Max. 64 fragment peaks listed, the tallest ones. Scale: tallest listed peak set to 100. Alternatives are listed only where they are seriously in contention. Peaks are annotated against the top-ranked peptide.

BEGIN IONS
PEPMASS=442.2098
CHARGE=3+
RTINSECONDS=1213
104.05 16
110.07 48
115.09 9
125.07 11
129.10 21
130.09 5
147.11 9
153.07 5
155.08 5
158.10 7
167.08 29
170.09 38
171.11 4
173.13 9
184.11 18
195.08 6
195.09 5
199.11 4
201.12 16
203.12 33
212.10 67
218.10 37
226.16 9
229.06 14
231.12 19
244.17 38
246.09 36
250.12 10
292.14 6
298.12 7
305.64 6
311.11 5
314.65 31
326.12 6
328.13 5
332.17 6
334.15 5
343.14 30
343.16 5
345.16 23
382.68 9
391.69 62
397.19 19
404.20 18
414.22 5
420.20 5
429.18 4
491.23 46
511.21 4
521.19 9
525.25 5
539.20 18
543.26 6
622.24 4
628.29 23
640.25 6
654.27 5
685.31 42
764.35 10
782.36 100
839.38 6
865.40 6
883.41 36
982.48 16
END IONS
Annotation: 147.11 y1, 244.17 y2, 404.20 y3, 491.23 y4, 628.29 y5, 314.65 y5++, 685.31 y6, 343.16 y6++, 782.36 y7, 391.69 y7++, 883.41 y8, 982.48 y9, 212.10 b2, 343.14 b3, 543.26 b5, 129.10 y1-H2O, 130.09 y1-NH3, 226.16 y2-H2O, 305.64 y5-H2O++, 334.15 y6-H2O++, 764.35 y7-H2O, 382.68 y7-H2O++, 865.40 y8-H2O, 195.08 b2-NH3, 326.12 b3-NH3, 525.25 b5-H2O, 184.11 a2, 155.08 PG internal, 171.11 TP-CO internal, 173.13 VT-CO internal, 195.09 GH internal, 199.11 TP internal, 201.12 VT internal, 203.12 MV-CO internal, 218.10 NM-CO internal, 231.12 MV internal, 246.09 NM internal, 292.14 PGH internal, 332.17 MVT internal, 345.16 NMV internal, 539.20 PGHSC(cam) internal, 104.05 imm M, 110.07 imm H
Proposed sequence: PNMVTPGHSC(cam)PK [very strong]
Theoretical neutral mass: 1323.6064 Da
Error: +0.9 ppm
Backbone bonds with an ion: 10 of 11
Protein's organism: Sparus aurata
Neutral mass: 1323.608 Da

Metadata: Origin (species): Sparus aurata. Sample conditions: material: liver; trial: net handling; time: 45 days. Digestion protease: trypsin. Source instrument: Q Exactive.